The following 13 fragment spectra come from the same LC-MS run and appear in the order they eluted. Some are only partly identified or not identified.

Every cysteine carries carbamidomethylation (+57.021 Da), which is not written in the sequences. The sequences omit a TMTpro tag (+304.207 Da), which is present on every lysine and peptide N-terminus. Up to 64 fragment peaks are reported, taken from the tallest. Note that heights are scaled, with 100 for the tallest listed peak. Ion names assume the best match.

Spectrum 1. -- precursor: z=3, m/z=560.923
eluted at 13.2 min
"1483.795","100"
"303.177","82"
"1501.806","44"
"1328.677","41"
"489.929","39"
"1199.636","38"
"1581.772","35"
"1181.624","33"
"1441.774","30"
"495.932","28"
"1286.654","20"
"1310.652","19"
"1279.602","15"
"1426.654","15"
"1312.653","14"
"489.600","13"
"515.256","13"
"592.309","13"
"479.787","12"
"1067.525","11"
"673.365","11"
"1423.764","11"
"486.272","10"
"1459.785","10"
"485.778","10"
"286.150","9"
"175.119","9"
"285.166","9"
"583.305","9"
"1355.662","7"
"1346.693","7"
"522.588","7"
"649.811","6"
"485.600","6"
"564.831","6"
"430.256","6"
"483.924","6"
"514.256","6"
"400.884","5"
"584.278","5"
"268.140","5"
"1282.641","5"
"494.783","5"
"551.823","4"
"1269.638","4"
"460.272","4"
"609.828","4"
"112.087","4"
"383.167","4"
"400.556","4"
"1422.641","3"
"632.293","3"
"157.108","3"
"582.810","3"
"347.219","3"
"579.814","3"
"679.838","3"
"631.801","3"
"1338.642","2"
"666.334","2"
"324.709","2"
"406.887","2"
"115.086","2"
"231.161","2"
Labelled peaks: 112.087 immonium R-NH3; 157.108 y1-H2O; 175.119 y1; 231.161 b1^2+; 285.166 y2-H2O; 286.150 y2-NH3; 303.177 y2; 515.256 y4; 584.278 y5-H3PO4
Putative IDs:
#1 RS(ph)QSRS(ph)PDQR (55%)
#2 RSQS(ph)RS(ph)PDQR (35%)
#3 RS(ph)QS(ph)RSPDQR (5%)

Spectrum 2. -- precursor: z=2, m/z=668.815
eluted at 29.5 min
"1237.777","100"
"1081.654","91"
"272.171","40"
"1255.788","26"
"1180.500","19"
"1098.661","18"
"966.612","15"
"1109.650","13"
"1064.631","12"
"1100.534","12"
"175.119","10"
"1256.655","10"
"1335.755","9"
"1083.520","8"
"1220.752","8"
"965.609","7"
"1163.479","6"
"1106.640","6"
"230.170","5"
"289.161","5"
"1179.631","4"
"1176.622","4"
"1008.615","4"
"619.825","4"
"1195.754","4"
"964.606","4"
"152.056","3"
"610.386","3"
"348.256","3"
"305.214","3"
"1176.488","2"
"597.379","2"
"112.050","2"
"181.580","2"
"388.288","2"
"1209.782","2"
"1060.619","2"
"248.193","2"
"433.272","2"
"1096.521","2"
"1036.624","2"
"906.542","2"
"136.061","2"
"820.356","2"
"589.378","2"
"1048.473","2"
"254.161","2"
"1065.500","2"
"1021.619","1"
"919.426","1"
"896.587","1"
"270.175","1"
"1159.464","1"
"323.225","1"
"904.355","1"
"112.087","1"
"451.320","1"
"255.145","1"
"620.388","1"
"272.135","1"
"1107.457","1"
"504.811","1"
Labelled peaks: 112.087 immonium R-NH3; 175.119 y1; 272.135 y2-NH3; 289.161 y2; 305.214 intact tag; 433.272 b1; 619.825 precursor-H3PO4^2+; 820.356 b4; 904.355 y7; 919.426 b5; 1048.473 b6
Putative IDs:
#1 QSY(ph)GVENR (85%)
#2 none of these (15%)
Formula: C47[13C]7H87N14[15N]2O21P
Explained intensity: 6%
Bond coverage: 5 of 7

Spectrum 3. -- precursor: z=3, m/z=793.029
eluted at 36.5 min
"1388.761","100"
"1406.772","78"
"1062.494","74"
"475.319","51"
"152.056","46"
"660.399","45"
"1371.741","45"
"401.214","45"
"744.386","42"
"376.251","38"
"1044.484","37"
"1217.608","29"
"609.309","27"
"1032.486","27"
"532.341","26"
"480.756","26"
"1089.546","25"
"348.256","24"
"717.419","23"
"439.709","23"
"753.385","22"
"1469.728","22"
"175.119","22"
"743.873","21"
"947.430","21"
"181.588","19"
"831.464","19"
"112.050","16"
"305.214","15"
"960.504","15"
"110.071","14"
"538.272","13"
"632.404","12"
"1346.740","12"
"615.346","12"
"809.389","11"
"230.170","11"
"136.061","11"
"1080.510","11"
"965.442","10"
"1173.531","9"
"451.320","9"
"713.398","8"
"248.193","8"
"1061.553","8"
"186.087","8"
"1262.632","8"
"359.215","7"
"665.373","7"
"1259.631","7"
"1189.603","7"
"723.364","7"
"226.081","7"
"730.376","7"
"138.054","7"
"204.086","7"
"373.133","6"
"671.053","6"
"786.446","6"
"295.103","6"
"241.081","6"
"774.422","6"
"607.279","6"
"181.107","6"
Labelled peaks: 110.071 immonium H; 175.119 y1; 186.087 internal GQ; 305.214 intact tag; 348.256 a1; 373.133 internal NEE; 376.251 b1; 401.214 y3; 439.709 y8-H3PO4^2+; 475.319 b2; 532.341 b3; 538.272 y4; 609.309 y5; 632.404 a4; 660.399 b4; 717.419 b5; 809.389 y7; 831.464 b6; 960.504 b7; 965.442 y9-H3PO4; 1061.553 a8; 1062.494 y10-H3PO4; 1089.546 b8; 1189.603 a9; 1217.608 b9
Putative IDs:
#1 AVGQGNEEQPSS(ph)AEAHPER (90%)
#2 AVGQGNEEQPS(ph)SAEAHPER (5%)
Formula: C88[13C]7H151N28[15N]2O39P
Explained intensity: 45%
Bond coverage: 14 of 18

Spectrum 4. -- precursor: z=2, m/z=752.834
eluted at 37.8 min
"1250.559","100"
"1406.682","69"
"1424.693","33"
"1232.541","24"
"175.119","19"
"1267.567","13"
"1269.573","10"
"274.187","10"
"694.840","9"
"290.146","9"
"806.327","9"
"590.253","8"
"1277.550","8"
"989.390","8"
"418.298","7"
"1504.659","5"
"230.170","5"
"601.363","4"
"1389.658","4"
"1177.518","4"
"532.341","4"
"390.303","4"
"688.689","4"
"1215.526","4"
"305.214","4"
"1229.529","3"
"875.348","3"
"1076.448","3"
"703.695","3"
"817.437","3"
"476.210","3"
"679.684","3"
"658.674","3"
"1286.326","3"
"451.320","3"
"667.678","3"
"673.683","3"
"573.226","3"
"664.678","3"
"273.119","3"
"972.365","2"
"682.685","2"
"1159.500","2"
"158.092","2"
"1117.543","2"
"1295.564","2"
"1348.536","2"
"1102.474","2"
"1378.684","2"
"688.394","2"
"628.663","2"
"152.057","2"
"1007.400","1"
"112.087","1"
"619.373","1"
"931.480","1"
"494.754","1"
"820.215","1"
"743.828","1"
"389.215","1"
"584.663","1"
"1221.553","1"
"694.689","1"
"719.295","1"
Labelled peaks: 112.087 immonium R-NH3; 158.092 y1-NH3; 175.119 y1; 273.119 y2-NH3; 290.146 y2; 305.214 intact tag; 390.303 a1; 418.298 b1; 476.210 y4; 532.341 b2; 573.226 y5-NH3; 590.253 y5; 601.363 b3-H3PO4; 688.394 b4-H3PO4; 719.295 y6; 743.828 precursor-H2O^2+; 806.327 y7; 817.437 b5-H3PO4; 875.348 y8-H3PO4; 931.480 b6-H3PO4; 989.390 y9-H3PO4; 1117.543 b8-H3PO4; 1215.526 b8; 1504.659 precursor
Putative IDs:
#1 LNS(ph)SENGEDR (90%)
#2 LNSS(ph)ENGEDR (10%)
Formula: C50[13C]7H95N16[15N]2O27P
Explained intensity: 24%
Bond coverage: 8 of 9

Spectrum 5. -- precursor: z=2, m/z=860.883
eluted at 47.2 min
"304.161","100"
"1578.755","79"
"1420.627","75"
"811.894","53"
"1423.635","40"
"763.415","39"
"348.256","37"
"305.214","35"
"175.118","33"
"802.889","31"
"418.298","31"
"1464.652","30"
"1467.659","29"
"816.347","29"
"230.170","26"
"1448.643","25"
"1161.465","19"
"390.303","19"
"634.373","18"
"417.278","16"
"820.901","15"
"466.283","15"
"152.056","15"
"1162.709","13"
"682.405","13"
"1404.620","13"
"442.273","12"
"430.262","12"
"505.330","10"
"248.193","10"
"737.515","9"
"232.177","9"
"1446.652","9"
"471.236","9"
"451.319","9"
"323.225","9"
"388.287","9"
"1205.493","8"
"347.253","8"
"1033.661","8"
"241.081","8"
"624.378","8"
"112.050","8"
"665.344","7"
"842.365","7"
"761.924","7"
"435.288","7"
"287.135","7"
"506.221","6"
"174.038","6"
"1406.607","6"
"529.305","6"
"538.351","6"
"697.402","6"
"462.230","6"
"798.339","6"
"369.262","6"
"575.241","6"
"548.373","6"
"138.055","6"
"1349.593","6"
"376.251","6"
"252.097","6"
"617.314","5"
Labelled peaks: 175.118 y1; 287.135 y2-NH3; 304.161 y2; 305.214 intact tag; 390.303 a1; 418.298 b1; 505.330 b2; 506.221 y4; 575.241 y5-H3PO4; 634.373 b3; 763.415 b4; 811.894 precursor-H3PO4^2+; 1205.493 y11-H3PO4
Putative IDs:
#1 ISEEPSTS(ph)SDER (65%)
#2 ISEEPS(ph)TSSDER (20%)
#3 ISEEPST(ph)SSDER (5%)

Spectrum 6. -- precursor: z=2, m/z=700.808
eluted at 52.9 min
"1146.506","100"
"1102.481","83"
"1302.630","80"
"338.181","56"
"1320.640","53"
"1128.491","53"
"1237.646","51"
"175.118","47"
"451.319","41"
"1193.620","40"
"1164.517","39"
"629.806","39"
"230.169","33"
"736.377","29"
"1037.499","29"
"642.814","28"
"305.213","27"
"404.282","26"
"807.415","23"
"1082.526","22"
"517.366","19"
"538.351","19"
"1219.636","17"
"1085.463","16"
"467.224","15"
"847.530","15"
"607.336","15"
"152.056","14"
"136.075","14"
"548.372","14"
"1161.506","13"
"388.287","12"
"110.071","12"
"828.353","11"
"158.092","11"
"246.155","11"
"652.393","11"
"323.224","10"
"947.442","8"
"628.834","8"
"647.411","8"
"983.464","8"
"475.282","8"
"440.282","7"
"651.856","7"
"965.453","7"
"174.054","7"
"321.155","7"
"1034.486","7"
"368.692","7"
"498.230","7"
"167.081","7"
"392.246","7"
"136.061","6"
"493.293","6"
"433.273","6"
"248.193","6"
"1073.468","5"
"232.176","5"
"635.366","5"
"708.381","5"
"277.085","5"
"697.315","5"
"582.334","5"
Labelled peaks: 136.075 immonium Y; 158.092 y1-NH3; 175.118 y1; 305.213 intact tag; 321.155 y2-NH3; 338.181 y2; 467.224 y3; 475.282 b2-H3PO4; 697.315 y5; 828.353 y6; 965.453 b6-H3PO4
Putative IDs:
#1 TS(ph)MTEEYR (60%)
#2 T(ph)SMTEEYR (30%)

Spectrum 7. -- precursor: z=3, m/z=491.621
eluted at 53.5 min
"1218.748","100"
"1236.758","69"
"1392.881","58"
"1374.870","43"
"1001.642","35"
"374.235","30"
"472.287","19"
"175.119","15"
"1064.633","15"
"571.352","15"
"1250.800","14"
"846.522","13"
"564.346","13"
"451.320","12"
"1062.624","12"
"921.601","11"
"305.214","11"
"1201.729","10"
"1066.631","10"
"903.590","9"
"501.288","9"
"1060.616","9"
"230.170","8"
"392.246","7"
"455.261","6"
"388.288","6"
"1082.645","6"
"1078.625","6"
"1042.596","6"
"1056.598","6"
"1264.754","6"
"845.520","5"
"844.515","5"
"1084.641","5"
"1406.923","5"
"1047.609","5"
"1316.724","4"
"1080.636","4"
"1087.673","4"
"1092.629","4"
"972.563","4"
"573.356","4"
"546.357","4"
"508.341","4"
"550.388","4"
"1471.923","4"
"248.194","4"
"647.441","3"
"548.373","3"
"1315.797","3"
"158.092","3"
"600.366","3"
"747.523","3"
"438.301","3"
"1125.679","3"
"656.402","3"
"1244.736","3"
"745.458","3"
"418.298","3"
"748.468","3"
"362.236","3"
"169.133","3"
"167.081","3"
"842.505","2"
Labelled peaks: 158.092 y1-NH3; 175.119 y1; 305.214 intact tag; 455.261 y4-NH3; 472.287 y4; 501.288 b3^2+; 903.590 b3-H3PO4; 1001.642 y6; 1087.673 b5-H3PO4
Putative IDs:
#1 S(ph)PKPSLR (90%)
Formula: C50[13C]14H112N13[15N]4O19P
Explained intensity: 16%
Bond coverage: 3 of 6

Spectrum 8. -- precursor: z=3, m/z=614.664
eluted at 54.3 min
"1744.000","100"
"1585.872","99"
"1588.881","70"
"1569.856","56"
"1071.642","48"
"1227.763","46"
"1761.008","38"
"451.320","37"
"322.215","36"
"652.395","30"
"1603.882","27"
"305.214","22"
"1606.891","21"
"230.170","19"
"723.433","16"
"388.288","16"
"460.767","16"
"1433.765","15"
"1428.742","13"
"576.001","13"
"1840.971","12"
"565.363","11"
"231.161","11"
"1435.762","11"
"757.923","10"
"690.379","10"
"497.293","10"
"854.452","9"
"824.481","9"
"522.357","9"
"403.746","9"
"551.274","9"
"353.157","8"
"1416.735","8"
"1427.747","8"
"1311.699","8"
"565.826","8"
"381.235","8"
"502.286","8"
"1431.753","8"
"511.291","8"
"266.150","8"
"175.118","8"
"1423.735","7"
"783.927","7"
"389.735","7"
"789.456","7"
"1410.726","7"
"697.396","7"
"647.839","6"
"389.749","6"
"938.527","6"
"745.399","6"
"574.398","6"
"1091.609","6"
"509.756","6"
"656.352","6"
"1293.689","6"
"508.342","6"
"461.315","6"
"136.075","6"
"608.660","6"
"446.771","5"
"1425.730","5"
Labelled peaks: 136.075 immonium Y; 231.161 b1^2+; 305.214 intact tag; 322.215 b3-H3PO4^2+; 403.746 b4-H3PO4^2+; 451.320 y1; 460.767 b5-H3PO4^2+; 461.315 b1; 509.756 b5^2+; 511.291 b6-H3PO4^2+; 551.274 b6-H2O^2+; 565.363 y2; 574.398 b2; 608.660 precursor-H2O^3+; 652.395 y3; 723.433 y4; 824.481 y5; 938.527 y6; 1293.689 b9-H3PO4
Putative IDs:
#1 RLS(ph)YNTASNK (99%)
Formula: C64[13C]14H131N18[15N]4O26P
Explained intensity: 24%
Bond coverage: 8 of 9

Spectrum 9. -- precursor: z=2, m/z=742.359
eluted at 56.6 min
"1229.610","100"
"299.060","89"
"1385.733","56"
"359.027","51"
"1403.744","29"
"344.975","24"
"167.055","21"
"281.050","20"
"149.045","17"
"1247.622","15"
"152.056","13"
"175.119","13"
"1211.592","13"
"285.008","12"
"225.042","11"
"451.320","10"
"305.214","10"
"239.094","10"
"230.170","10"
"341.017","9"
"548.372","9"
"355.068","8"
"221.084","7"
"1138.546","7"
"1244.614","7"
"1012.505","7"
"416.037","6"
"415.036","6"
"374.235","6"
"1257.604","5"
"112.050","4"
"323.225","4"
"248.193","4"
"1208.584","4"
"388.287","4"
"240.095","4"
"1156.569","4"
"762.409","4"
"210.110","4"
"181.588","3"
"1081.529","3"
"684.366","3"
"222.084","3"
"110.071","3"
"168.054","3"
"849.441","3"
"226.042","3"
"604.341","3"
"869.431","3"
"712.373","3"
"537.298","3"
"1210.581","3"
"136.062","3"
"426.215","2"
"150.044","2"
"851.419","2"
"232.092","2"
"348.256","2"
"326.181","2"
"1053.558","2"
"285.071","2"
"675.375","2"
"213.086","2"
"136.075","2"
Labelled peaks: 136.075 immonium Y; 175.119 y1; 305.214 intact tag; 537.298 b2-H3PO4; 604.341 y6; 675.375 y7; 762.409 y8; 849.441 y9; 869.431 b6-H3PO4; 1012.505 y10; 1053.558 b8-H3PO4
Putative IDs:
#1 S(ph)YSSASLASAR (90%)
Formula: C53[13C]7H100N15[15N]2O24P
Explained intensity: 7%
Bond coverage: 6 of 10

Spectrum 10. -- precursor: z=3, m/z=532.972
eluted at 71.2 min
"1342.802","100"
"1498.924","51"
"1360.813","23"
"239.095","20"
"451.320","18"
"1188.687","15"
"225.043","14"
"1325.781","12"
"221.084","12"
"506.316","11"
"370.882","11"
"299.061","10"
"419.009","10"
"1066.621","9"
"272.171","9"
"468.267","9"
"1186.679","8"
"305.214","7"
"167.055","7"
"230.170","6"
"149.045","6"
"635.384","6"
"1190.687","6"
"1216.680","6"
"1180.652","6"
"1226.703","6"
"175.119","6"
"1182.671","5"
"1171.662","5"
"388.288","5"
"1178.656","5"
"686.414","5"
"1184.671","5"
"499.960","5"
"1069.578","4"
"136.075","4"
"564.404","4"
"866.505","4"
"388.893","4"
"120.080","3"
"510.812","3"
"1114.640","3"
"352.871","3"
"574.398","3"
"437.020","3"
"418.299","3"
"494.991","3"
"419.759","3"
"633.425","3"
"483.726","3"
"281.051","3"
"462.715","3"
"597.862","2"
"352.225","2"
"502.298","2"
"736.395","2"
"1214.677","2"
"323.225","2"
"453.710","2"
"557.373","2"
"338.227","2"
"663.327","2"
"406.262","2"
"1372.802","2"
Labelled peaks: 136.075 immonium Y; 305.214 intact tag; 352.225 b3^2+; 418.299 b1; 451.320 y1; 468.267 b5-H3PO4^2+; 557.373 b2-NH3; 564.404 y2; 574.398 b2; 633.425 y3-H3PO4; 686.414 b3-NH3; 866.505 b4
Putative IDs:
#1 LREYS(ph)LK (90%)
Formula: C57[13C]14H120N13[15N]4O21P
Explained intensity: 12%
Bond coverage: 6 of 6

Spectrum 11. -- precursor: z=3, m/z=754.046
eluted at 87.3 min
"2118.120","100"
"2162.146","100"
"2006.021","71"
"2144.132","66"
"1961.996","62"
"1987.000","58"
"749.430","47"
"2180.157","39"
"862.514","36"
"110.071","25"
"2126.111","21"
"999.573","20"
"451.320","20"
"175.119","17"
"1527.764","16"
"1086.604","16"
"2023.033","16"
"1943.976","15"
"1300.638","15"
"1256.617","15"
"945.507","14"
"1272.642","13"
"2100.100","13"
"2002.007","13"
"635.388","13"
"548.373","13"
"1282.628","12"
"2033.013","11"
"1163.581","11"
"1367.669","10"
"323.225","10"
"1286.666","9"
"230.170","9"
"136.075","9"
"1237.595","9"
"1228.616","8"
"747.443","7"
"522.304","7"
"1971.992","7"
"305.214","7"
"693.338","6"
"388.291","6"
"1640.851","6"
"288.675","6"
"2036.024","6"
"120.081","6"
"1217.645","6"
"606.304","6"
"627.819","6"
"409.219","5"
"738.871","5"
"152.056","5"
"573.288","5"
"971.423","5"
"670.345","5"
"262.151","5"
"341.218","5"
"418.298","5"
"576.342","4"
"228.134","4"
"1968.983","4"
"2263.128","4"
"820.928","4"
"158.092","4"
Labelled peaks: 110.071 immonium H; 120.081 immonium F; 158.092 y1-NH3; 175.119 y1; 262.151 y2; 288.675 b2^2+; 305.214 intact tag; 341.218 internal INL; 409.219 y3; 522.304 y4; 576.342 b2; 635.388 y5; 749.430 y6; 820.928 b12-H3PO4^2+; 862.514 y7; 945.507 b6-H3PO4; 999.573 y8; 1086.604 y9; 1163.581 b8-H3PO4; 1217.645 y10; 1286.666 y11-H3PO4; 1300.638 b9-H3PO4; 1527.764 b11-H3PO4; 1640.851 b12-H3PO4
Putative IDs:
#1 RDQATS(ph)MSHINLLFSR (90%)
#2 RDQAT(ph)SMSHINLLFSR (10%)
Formula: C87[13C]7H156N27[15N]2O31PS
Explained intensity: 28%
Bond coverage: 11 of 15

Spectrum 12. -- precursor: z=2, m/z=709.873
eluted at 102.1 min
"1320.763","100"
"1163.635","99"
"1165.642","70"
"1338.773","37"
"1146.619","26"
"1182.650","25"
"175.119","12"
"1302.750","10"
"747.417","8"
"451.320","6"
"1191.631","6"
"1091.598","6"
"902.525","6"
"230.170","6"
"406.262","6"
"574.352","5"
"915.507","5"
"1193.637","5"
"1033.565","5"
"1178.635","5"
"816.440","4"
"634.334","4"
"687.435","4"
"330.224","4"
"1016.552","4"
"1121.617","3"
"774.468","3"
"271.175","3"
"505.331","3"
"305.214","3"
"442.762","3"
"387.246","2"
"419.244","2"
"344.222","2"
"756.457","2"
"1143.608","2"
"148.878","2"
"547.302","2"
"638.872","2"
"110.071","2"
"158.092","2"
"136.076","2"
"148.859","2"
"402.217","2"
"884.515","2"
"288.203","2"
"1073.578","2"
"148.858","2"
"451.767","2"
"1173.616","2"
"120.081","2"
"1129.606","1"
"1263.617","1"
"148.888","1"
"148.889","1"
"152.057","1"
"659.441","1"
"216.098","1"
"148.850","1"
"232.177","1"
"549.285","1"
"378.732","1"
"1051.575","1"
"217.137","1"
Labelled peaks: 158.092 y1-NH3; 175.119 y1; 271.175 y2-NH3; 288.203 y2; 305.214 intact tag; 402.217 y3-NH3; 406.262 b1; 419.244 y3; 505.331 b2; 547.302 y4; 574.352 b3-H3PO4; 634.334 y5; 687.435 b4-H3PO4; 747.417 y6; 774.468 b5-H3PO4; 816.440 y7-H3PO4; 902.525 b6-H3PO4; 915.507 y8-H3PO4; 1033.565 b7-H3PO4
Putative IDs:
#1 TVS(ph)LSQMLR (90%)
Formula: C51[13C]7H105N14[15N]2O20PS
Explained intensity: 15%
Bond coverage: 8 of 8

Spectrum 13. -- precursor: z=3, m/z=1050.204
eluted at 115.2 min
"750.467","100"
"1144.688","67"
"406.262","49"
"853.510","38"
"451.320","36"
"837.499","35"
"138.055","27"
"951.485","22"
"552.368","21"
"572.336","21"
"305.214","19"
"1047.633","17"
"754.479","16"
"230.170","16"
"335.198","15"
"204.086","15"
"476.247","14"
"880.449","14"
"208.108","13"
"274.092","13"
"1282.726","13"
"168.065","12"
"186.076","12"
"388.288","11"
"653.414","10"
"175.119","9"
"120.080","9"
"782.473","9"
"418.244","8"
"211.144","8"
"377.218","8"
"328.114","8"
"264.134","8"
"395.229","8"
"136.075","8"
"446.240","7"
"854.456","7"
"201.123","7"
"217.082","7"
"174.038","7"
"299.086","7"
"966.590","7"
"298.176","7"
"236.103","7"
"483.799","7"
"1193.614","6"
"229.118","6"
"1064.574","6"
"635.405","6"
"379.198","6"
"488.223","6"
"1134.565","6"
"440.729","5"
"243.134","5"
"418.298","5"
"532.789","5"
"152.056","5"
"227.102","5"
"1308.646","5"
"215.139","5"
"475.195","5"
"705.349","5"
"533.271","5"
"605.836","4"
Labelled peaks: 201.123 internal TV; 211.144 internal PL; 215.139 internal LE-CO; 217.082 internal DT; 229.118 internal VE; 243.134 internal LE; 298.176 internal PLS; 305.214 intact tag; 395.229 internal PPLS; 406.262 b1; 451.320 y1; 475.195 internal PS(ph)PL; 552.368 y2; 572.336 b3-H3PO4; 635.405 y3-H2O; 653.414 y3; 750.467 y4; 782.473 b5-H3PO4; 837.499 y5; 853.510 b6-H3PO4; 880.449 b5; 951.485 b6; 966.590 b7-H3PO4; 1047.633 y7; 1064.574 b7; 1144.688 y8; 1193.614 b8; 1308.646 b9
Putative IDs:
#1 TPS(ph)PLALEDTVELSS(ph)PPLSPTTK (70%)
#2 TPS(ph)PLALEDTVELS(ph)SPPLSPTTK (25%)

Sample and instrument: Source organism: Mus musculus. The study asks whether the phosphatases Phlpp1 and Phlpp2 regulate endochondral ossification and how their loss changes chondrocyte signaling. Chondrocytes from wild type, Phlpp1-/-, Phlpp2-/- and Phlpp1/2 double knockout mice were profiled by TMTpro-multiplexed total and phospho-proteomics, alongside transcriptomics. Recorded for this sample: material: chondrocytes; extract: phosphopeptide enriched (Fe-NTA); fraction: 04. Protein digestion was performed with trypsin. Instrument for these spectra: Orbitrap Fusion Lumos.